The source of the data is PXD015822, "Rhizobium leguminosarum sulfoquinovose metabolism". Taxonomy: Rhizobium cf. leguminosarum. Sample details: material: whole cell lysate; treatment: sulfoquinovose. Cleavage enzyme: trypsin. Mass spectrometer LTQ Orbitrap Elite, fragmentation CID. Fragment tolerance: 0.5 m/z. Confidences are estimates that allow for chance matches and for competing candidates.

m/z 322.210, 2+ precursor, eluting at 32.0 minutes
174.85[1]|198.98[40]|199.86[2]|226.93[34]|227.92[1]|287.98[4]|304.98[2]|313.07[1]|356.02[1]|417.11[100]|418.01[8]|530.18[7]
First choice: LIAAAGK
Chance of being right: 0.80
Alternative assignments: ILAAAGK, 0.10
Leucine and isoleucine cannot be told apart here.
Labelled peaks, taking the likeliest candidate: a2 at 198.98, b2 at 226.93, y5 at 417.11, y5 isotope at 418.01, y6 at 530.18